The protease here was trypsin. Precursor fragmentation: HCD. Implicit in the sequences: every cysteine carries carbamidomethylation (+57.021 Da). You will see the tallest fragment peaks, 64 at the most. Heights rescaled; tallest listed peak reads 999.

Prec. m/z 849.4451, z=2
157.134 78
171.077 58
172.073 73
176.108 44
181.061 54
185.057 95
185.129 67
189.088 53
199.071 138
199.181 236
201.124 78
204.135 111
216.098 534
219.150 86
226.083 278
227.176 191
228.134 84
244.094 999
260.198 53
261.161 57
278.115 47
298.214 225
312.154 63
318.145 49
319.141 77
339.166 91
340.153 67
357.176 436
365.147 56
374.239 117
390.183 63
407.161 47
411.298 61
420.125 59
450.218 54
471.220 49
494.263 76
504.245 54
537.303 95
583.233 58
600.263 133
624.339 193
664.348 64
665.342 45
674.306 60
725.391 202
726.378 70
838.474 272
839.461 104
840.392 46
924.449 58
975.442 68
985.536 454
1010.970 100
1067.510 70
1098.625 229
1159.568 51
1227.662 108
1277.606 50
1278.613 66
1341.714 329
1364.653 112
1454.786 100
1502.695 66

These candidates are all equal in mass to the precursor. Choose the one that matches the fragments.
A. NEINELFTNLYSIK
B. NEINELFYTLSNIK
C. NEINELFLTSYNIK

Candidate C, NEINELFLTSYNIK.

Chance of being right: 0.99
Assigned peaks:
ion	m/z
internal-TS-H2O	171.08
internal-TS	189.09
a2+	216.10
b2-H2O+	226.08
internal-IN	228.13
b2+	244.09
y2+	260.20
internal-LF	261.16
internal-YN	278.12
b3-H2O+	339.17
b3-NH3+	340.15
b3+	357.18
internal-SYN	365.15
y3+	374.24
b4+	471.22
internal-NELF	504.25
y4+	537.30
b5-NH3+	583.23
b5+	600.26
y5+	624.34
y6+	725.39
y7+	838.47
y8+	985.54
y9+	1098.63
y10+	1227.66
y11+	1341.71
y12+	1454.79
Likely co-fragmented peptide: LIALLANGEFHSGEQLGETLGMSR, charge 3, m/z 848.44; its peaks: b2+ 227.18, b3+ 298.21, b4+ 411.30, y6+ 664.35, y13+ 1364.65